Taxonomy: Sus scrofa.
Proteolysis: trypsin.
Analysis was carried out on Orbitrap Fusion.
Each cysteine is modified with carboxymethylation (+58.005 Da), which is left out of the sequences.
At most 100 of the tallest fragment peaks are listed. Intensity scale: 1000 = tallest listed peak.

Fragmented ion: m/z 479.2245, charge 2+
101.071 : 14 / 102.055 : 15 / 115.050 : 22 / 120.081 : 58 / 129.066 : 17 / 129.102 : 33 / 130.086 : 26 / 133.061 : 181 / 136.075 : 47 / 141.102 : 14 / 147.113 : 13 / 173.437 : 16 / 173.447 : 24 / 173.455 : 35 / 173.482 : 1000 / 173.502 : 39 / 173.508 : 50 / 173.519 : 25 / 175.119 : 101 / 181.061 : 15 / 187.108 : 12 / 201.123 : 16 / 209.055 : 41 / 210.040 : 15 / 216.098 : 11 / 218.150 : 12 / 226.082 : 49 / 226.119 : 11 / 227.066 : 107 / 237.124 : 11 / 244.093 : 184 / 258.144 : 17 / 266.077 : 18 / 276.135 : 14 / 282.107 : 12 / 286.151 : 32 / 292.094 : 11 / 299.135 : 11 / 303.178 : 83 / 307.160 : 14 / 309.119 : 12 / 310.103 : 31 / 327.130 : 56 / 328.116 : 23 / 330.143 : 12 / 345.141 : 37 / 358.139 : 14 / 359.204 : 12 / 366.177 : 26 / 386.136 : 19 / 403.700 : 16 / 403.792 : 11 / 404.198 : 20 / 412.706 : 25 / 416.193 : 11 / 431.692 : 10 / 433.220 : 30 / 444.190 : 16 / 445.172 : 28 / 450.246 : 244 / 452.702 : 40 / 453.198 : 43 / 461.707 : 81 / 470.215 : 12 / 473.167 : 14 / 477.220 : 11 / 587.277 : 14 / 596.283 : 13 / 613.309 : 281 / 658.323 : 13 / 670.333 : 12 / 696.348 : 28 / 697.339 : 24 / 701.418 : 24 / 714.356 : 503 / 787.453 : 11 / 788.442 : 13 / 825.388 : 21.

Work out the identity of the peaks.
175.12 [y1] | 303.18 [y2] | 450.25 [y3] | 613.31 [y4] | 307.16 [y4(2+)] | 714.36 [y5] | 244.09 [b2] | 345.14 [b3] | 286.15 [y2-NH3] | 433.22 [y3-NH3] | 596.28 [y4-NH3] | 696.35 [y5-H2O] | 825.39 [y6-NH3] | 412.71 [y6-H2O(2+)] | 226.08 [b2-H2O] | 227.07 [b2-NH3] | 327.13 [b3-H2O] | 328.12 [b3-NH3] | 216.10 [a2] | 470.22 [precursor-H2O(2+)] | 276.14 [internal FQ] | 101.07 [Q immonium] | 120.08 [F immonium] | 136.08 [Y immonium]

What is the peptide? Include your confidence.
DQTYFQR (0.99)

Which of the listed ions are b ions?
b2 and b3.

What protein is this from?
Transmembrane protein 254 (TMEM254, A0A8D1MTP4), residues 7 to 13 (other genes whose proteins hold it: 1).